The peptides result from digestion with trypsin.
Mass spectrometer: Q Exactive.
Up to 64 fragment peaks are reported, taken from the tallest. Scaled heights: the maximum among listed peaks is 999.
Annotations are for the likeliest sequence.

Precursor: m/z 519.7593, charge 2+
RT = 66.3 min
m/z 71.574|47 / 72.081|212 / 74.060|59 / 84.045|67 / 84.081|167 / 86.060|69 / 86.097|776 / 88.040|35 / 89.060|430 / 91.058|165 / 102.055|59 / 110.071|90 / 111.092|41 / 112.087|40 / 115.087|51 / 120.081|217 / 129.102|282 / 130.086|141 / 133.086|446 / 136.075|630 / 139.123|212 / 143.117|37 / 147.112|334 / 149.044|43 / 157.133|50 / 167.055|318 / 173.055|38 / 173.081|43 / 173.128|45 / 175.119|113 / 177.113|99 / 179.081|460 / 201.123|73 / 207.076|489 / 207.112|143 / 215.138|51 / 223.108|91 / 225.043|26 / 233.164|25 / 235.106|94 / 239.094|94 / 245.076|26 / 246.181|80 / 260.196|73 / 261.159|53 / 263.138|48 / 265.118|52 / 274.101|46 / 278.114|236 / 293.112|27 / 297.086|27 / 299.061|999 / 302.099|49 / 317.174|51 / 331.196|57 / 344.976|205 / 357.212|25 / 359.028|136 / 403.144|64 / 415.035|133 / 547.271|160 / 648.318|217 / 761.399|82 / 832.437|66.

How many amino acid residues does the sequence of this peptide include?
Number of residues: 9.

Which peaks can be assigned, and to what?
147.112 (y1 +K), 246.181 (y2 +V), 547.271 (y5 +GDE), 648.318 (y6 +T), 761.399 (y7 +L), 832.437 (y8 +A), 207.076 (b1 +[Carbamyl]-Y), 278.114 (b2 +A), 129.102 (y1-H2O), 130.086 (y1-NH3), 357.212 (y3-H2O), 179.081 (a1), 274.101 (int TGD), 302.099 (int GDE), 403.144 (int TGDE), 72.081 (immonium V), 74.060 (immonium T), 84.045 (immonium E-H2O), 84.081 (immonium K-NH3), 86.097 (immonium L/I), 88.040 (immonium D), 102.055 (immonium E), 136.075 (immonium Y)

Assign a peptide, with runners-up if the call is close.
[Carbamyl]-YALTGDEVK 0.90